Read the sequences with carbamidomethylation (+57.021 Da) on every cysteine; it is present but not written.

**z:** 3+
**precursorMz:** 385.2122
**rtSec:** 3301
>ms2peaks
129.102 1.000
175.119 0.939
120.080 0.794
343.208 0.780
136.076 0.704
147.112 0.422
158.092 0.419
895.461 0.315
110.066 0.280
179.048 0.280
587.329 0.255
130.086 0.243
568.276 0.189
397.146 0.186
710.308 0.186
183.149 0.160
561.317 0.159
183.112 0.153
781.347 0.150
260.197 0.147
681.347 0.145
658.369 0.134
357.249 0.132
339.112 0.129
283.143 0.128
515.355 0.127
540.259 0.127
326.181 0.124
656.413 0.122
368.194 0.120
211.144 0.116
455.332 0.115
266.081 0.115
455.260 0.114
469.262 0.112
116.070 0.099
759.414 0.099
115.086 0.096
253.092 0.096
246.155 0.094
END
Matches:
1. LSGHDIEAAIK, 90%
Mods: none; Formula: C50H84N14O17; Monoisotopic mass: 1152.6139 Da; Precursor error: +0.8 ppm; Explained intensity: 20%; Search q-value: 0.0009; Observed mass: 1152.615 Da; Order taken from the database: L1-H4, D5-A9
Interpreted peaks: 129.10: y1-H2O | 130.09: y1-NH3 | 147.11: y1 | 183.11: b2-H2O | 260.20: y2 | 759.41: y7

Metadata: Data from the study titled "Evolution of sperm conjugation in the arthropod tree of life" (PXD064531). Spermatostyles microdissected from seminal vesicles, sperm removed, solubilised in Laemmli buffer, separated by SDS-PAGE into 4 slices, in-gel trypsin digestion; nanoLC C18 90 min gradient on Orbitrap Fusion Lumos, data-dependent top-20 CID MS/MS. Sample conditions: organism: Cuerna striata; material: spermatostyles (pooled from several males); extract: SDS-PAGE gel slice, in-gel tryptic digest; fraction: gel slice 4. The digesting enzyme was trypsin. Data were collected on Orbitrap Fusion Lumos.